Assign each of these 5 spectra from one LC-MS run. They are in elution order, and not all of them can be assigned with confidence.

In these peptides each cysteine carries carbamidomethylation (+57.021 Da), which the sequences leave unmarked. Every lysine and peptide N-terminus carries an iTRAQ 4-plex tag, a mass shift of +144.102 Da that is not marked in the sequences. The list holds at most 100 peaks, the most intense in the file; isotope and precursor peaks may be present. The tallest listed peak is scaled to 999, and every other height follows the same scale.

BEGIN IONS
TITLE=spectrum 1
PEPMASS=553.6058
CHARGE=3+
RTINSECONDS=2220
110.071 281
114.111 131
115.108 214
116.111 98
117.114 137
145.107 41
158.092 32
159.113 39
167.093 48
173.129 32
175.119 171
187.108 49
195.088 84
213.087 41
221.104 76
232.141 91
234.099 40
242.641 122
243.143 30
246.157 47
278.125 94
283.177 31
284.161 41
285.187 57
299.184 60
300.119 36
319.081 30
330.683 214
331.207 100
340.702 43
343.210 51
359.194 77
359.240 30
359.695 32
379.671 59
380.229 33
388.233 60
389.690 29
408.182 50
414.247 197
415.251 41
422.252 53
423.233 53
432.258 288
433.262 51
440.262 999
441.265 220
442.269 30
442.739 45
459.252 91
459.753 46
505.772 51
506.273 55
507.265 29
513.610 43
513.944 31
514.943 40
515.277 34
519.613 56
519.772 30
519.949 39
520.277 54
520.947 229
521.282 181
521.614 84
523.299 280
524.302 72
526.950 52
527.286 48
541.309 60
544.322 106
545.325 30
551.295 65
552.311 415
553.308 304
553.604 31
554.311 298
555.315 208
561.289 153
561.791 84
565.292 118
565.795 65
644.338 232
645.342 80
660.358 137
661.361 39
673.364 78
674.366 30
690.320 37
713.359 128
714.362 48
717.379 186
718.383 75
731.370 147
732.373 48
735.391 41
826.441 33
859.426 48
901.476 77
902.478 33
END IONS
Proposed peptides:
1. SVTPDSLGHT[+79.9663]PPAR (firm)
Cleavages seen: 12 of 13; Observed mass: 1657.796 Da
Annotated peaks:
110.07: immonium H
114.11: reporter ion
115.11: reporter ion
116.11: reporter ion
117.11: reporter ion
145.11: tag ion
158.09: y1-NH3
167.09: int. GH-CO
175.12: y1
195.09: int. GH
213.09: int. PD
232.14: b1
246.16: y2
300.12: int. PDS
319.08: int. HT[+79.9663]
330.68: y6-H3PO4^2
331.21: b2
343.21: y3
359.19: y7-H3PO4^2
359.70: y7-H3PO4^2 isotope
379.67: y6^2
408.18: y7^2
414.25: b3-H2O
415.25: b3-H2O isotope
422.25: y4-H2O
423.23: y4-NH3
432.26: b3
433.26: b3 isotope
440.26: y4
441.27: y4 isotope
442.27: y4 2nd isotope
459.25: y9-H3PO4^2
459.75: y9-H3PO4^2 isotope
519.77: b9^2
520.95: parent-H3PO4^3
521.28: parent-H3PO4^3 isotope
521.61: parent-H3PO4^3 2nd isotope
523.30: y5-H3PO4
524.30: y5-H3PO4 isotope
553.60: parent^3
561.29: b10-H3PO4^2
561.79: b10-H3PO4^2 isotope
565.29: y11-H3PO4^2
565.80: y11-H3PO4^2 isotope
644.34: b5
645.34: b5 isotope
660.36: y6-H3PO4
661.36: y6-H3PO4 isotope
713.36: b6-H2O
714.36: b6-H2O isotope
717.38: y7-H3PO4
718.38: y7-H3PO4 isotope
731.37: b6
732.37: b6 isotope
826.44: b7-H2O
901.48: b8
902.48: b8 isotope

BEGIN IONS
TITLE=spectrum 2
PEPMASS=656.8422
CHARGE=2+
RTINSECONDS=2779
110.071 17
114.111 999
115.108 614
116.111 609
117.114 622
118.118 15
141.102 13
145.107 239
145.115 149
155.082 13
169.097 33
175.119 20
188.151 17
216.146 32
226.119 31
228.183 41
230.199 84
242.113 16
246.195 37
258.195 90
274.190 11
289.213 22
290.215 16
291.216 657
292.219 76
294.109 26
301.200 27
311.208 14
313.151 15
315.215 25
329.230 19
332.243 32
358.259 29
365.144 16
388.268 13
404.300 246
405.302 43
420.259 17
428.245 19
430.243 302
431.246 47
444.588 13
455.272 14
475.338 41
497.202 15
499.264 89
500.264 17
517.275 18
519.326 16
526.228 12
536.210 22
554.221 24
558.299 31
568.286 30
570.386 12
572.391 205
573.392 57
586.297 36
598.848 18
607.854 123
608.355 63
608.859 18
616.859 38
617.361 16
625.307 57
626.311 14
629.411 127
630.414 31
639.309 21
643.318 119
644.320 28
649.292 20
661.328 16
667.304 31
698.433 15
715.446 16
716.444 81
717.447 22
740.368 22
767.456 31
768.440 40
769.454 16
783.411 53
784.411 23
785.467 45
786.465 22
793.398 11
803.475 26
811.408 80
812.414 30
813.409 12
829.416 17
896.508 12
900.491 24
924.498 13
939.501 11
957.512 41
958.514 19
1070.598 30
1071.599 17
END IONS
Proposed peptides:
1. LGDS[+79.9663]SGPALK (fair)
2. LGDSS[+79.9663]GPALK (speculative)
These differ only in where the modification sits.
Observed mass: 1311.670 Da
Annotated peaks for the first candidate:
114.11: reporter ion
115.11: reporter ion
116.11: reporter ion
117.11: reporter ion
118.12: reporter ion isotope
141.10: int. PA-CO
145.11: tag ion
155.08: int. GP
169.10: int. PA
226.12: int. GPA
230.20: a1
242.11: int. SGP
258.20: b1
274.19: y1-NH3
291.22: y1
292.22: y1 isotope
313.15: int. SGPA
315.22: b2
404.30: y2
405.30: y2 isotope
430.24: b3
431.25: b3 isotope
475.34: y3
499.26: b4-H3PO4
500.26: b4-H3PO4 isotope
572.39: y4
573.39: y4 isotope
586.30: b5-H3PO4
607.85: parent-H3PO4^2
608.36: parent-H3PO4^2 isotope
608.86: parent-H3PO4^2 2nd isotope
629.41: y5
630.41: y5 isotope
643.32: b6-H3PO4
644.32: b6-H3PO4 isotope
698.43: y6-H2O
716.44: y6
717.45: y6 isotope
740.37: b7-H3PO4
785.47: y7-H3PO4
786.47: y7-H3PO4 isotope
811.41: b8-H3PO4
812.41: b8-H3PO4 isotope
813.41: b8-H3PO4 2nd isotope
900.49: y8-H3PO4
924.50: b9-H3PO4
957.51: y9-H3PO4
958.51: y9-H3PO4 isotope

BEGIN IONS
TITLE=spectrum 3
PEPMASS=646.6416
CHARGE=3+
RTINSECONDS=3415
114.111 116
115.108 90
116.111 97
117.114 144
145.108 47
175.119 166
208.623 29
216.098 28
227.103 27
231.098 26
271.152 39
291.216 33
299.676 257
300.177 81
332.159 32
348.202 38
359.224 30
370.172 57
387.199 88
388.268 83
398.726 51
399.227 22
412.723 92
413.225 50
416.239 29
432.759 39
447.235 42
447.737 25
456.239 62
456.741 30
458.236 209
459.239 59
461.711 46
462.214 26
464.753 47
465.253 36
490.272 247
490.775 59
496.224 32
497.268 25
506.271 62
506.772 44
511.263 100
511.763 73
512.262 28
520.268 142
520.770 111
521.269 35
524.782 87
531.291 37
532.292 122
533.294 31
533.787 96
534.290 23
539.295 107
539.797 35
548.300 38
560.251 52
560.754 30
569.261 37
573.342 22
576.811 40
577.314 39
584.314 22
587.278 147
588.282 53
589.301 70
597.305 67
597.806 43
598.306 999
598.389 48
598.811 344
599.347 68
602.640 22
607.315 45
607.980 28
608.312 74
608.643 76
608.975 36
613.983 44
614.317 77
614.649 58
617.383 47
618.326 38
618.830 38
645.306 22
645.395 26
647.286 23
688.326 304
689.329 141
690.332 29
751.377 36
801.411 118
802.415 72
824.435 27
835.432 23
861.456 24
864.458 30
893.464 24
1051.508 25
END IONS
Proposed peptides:
1. DRLS[+79.9663]PESQLTEAPDR (firm)
Cleavages seen: 8 of 14; Observed mass: 1936.903 Da
Annotated peaks:
114.11: reporter ion
115.11: reporter ion
116.11: reporter ion
117.11: reporter ion
145.11: tag ion
175.12: y1
208.62: b2^2
299.68: b4-H3PO4^2
300.18: b4-H3PO4^2 isotope
348.20: b5-H3PO4^2
370.17: y3-NH3
387.20: y3
412.72: b6-H3PO4^2
413.23: b6-H3PO4^2 isotope
416.24: b2
456.24: b7-H3PO4^2
456.74: b7-H3PO4^2 isotope
458.24: y4
459.24: y4 isotope
461.71: b6^2
462.21: b6^2 isotope
496.22: b7-H2O^2
520.27: b8-H3PO4^2
520.77: b8-H3PO4^2 isotope
521.27: b8-H3PO4^2 2nd isotope
560.25: b8-H2O^2
560.75: b8-H2O^2 isotope
569.26: b8^2
576.81: b9-H3PO4^2
577.31: b9-H3PO4^2 isotope
587.28: y5
588.28: y5 isotope
613.98: parent-H3PO4^3
614.32: parent-H3PO4^3 isotope
614.65: parent-H3PO4^3 2nd isotope
688.33: y6
689.33: y6 isotope
690.33: y6 2nd isotope
801.41: y7
802.42: y7 isotope
824.44: b6-H3PO4

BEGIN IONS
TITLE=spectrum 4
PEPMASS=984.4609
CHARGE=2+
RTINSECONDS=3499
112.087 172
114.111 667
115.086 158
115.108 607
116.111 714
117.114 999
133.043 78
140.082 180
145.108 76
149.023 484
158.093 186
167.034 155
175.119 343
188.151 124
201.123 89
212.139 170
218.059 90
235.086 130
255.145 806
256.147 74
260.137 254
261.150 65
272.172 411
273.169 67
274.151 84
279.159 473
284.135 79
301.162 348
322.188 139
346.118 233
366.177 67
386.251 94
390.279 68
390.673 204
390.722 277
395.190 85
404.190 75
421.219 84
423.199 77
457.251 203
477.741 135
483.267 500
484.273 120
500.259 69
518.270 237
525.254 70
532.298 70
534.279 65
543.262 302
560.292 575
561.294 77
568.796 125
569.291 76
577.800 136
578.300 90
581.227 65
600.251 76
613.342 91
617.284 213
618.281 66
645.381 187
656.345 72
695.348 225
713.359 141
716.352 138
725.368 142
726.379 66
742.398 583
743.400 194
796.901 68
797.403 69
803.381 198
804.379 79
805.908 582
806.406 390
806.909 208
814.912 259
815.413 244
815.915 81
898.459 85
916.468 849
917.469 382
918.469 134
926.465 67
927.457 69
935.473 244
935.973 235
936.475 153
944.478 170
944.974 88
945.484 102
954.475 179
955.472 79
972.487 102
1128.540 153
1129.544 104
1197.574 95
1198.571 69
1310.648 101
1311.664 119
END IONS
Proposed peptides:
1. DSGRLS[+79.9663]PDLSVCGQPR (firm)
Cleavages seen: 11 of 15; Observed mass: 1966.907 Da
Annotated peaks:
112.09: immonium R-NH3
114.11: reporter ion
115.11: reporter ion
116.11: reporter ion
117.11: reporter ion
133.04: immonium C(cam)
145.11: tag ion
158.09: y1-NH3
175.12: y1
201.12: int. LS
218.06: int. CG
255.15: y2-NH3
256.15: y2-NH3 isotope
260.14: b1
272.17: y2
301.16: int. SGR
346.12: int. CGQ
404.19: b3
457.25: y4
477.74: b8-H3PO4^2
532.30: a4
534.28: b9-H3PO4^2
543.26: b4-NH3
560.29: b4
561.29: b4 isotope
577.80: b10-H3PO4^2
578.30: b10-H3PO4^2 isotope
600.25: y5-NH3
617.28: y5
618.28: y5 isotope
656.35: b5-NH3
716.35: y6
742.40: b6-H3PO4
743.40: b6-H3PO4 isotope
803.38: y7
804.38: y7 isotope
805.91: y15-H3PO4^2
806.41: y15-H3PO4^2 isotope
806.91: y15-H3PO4^2 2nd isotope
898.46: y8-H2O
916.47: y8
917.47: y8 isotope
918.47: y8 2nd isotope
935.47: parent-H3PO4^2
935.97: parent-H3PO4^2 isotope
936.48: parent-H3PO4^2 2nd isotope
954.48: b8-H3PO4
955.47: b8-H3PO4 isotope
1128.54: y10
1129.54: y10 isotope
1197.57: y11-H3PO4
1198.57: y11-H3PO4 isotope
1310.65: y12-H3PO4
1311.66: y12-H3PO4 isotope

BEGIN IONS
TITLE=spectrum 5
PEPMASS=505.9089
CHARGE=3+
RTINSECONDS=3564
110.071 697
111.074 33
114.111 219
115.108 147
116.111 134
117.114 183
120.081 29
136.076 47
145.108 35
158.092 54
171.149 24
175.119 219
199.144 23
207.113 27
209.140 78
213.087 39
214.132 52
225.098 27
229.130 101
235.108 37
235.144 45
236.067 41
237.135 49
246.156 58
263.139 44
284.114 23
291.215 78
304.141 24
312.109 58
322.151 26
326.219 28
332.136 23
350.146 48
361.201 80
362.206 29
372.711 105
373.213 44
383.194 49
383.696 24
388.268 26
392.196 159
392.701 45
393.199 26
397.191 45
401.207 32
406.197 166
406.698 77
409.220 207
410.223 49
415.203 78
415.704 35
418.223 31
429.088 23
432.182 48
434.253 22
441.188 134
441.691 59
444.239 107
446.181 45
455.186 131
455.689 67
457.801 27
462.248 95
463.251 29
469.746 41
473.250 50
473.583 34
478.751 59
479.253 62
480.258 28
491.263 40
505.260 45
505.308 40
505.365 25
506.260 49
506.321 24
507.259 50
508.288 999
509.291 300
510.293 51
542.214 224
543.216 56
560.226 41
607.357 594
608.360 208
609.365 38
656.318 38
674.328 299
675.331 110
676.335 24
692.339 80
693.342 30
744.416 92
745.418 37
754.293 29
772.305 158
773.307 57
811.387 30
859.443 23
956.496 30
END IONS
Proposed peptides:
1. S[+79.9663]FTPDHVVYAR (firm)
Cleavages seen: 9 of 10; Observed mass: 1514.705 Da
Annotated peaks:
110.07: immonium H
111.07: immonium H isotope
114.11: reporter ion
115.11: reporter ion
116.11: reporter ion
117.11: reporter ion
120.08: immonium F
136.08: immonium Y
145.11: tag ion
158.09: y1-NH3
171.15: int. VV-CO
175.12: y1
199.14: int. VV
207.11: int. YA-CO
209.14: int. HV-CO
213.09: int. PD
229.13: y2-NH3
235.11: int. YA
235.14: int. VY-CO
237.14: int. HV
246.16: y2
263.14: int. VY
284.11: a1
312.11: b1
350.15: int. PDH
361.20: b2-H3PO4
362.21: int. VVY
372.71: y6^2
373.21: y6^2 isotope
392.20: y3-NH3
393.20: y3-NH3 isotope
406.20: b6-H3PO4^2
406.70: b6-H3PO4^2 isotope
409.22: y3
410.22: y3 isotope
446.18: b6-H2O^2
455.19: b6^2
455.69: b6^2 isotope
462.25: b3-H3PO4
463.25: b3-H3PO4 isotope
469.75: y8-H2O^2
473.25: parent-H3PO4^3
473.58: parent-H3PO4^3 isotope
478.75: y8^2
479.25: y8^2 isotope
491.26: y4-NH3
508.29: y4
509.29: y4 isotope
510.29: y4 2nd isotope
542.21: b3-H2O
543.22: b3-H2O isotope
560.23: b3
607.36: y5
608.36: y5 isotope
609.37: y5 2nd isotope
674.33: b5-H3PO4
675.33: b5-H3PO4 isotope
676.34: b5-H3PO4 2nd isotope
744.42: y6
745.42: y6 isotope
754.29: b5-H2O
772.31: b5
773.31: b5 isotope
811.39: b6-H3PO4
859.44: y7
956.50: y8

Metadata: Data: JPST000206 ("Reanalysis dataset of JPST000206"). Organism(s): Homo sapiens. IMAC phosphopeptide enrichment, iTRAQ labelling (metastatic 116/117, parent 114/115), SCX fractionation, reversed-phase LC-MS/MS on LTQ Orbitrap Velos with HCD or CID fragmentation. Experimental condition: strain: HCT116; material: cells; extract: IMAC phosphopeptide enrichment; itraq mix: metastatic clone (116, 117) and non-metastatic parent clone (114, 115). Enzyme used for proteolysis: trypsin. Tandem mass spectra were obtained on LTQ Orbitrap Velos.